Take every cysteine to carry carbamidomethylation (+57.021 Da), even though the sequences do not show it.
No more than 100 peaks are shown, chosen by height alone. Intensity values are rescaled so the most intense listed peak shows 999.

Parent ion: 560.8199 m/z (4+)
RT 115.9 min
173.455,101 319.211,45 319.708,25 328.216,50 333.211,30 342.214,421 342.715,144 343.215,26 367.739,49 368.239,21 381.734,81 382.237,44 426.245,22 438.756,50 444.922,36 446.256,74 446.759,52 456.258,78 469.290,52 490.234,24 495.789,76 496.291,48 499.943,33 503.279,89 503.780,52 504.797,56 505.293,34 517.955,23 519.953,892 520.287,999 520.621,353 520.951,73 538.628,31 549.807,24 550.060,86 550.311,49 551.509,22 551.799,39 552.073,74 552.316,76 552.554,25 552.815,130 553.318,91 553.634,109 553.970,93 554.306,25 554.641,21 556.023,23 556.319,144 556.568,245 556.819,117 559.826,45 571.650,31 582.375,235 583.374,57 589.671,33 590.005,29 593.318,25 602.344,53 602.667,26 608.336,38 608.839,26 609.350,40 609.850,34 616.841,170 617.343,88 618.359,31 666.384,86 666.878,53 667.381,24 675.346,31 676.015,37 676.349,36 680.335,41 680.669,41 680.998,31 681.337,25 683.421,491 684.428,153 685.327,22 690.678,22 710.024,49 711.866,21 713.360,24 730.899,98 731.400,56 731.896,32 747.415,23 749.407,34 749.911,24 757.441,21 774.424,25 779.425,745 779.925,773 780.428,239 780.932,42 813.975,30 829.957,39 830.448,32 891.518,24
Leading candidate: RALAGLTPEVQVEGLLHPSPR (almost certain)
Modified residues: none
Molecular formula: C99H166N30O29
Monoisotopic mass: 2239.2437 Da
Share of listed intensity explained: 82%
Cleavages seen: 11 of 20
Protein match: Single-strand selective monofunctional uracil DNA glycosylase (Smug1, Q6P5C5)
Observed mass: 2239.250 Da
Residues whose order the peaks leave open: R1-G5, G14-L16, P18-R21
Interpreted peaks: b7-18^2 (333.211) | b7^2 (342.214) | b7^2 M+1 (342.715) | b7^2 M+2 (343.215) | b8-18^2 (381.734) | b8-18^2 M+1 (382.237) | y8^2 (438.756) | b9-18^2 (446.256) | b9-18^2 M+1 (446.759) | y4 (456.258) | b5 (469.290) | b10-18^2 (495.789) | b10-18^2 M+1 (496.291) | y9^2 (503.279) | y9^2 M+1 (503.780) | b10^2 (504.797) | y14^3 (519.953) | y14^3 M+1 (520.287) | y14^3 M+2 (520.621) | y14^3 M+3 (520.951) | y10^2 (552.815) | y10^2 M+1 (553.318) | y15^3 (553.634) | y15^3 M+1 (553.970) | y15^3 M+2 (554.306) | y15^3 M+3 (554.641) | precursor-18^4 (556.319) | precursor-17^4 (556.568) | precursor-17^4 M+1 (556.819) | b6 (582.375) | b6 M+1 (583.374) | y5 (593.318) | y11-17^2 (608.336) | y11-17^2 M+1 (608.839) | b12-18^2 (609.350) | b12-18^2 M+1 (609.850) | y11^2 (616.841) | y11^2 M+1 (617.343) | b12^2 (618.359) | y12^2 (666.384) | b7 (683.421) | b7 M+1 (684.428) | y13^2 (730.899) | y13^2 M+1 (731.400) | y13^2 M+2 (731.896) | y14^2 (779.425) | y14^2 M+1 (779.925) | y14^2 M+2 (780.428) | y14^2 M+3 (780.932) | y15^2 (829.957)

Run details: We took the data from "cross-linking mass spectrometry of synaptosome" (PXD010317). The biological source of the sample is Mus musculus. Cross-linking mass spectrometry with the MS-cleavable cross-linker DSSO was used to map protein-protein interactions and complex architecture in synaptosome and microsome fractions from mouse hippocampus and cerebellum. Each preparation was fractionated by strong cation exchange and the later, higher-charged fractions were analysed by LC-MS. Sample details: run type: fraction series; strain: C57BL/6; material: cerebellum; extract: synaptosome fraction; treatment: DSSO cross-linking; fraction: SCX fraction 19. Digested with trypsin. The peptide ions were fragmented by CID; the mass spectrometer was LTQ Orbitrap Elite.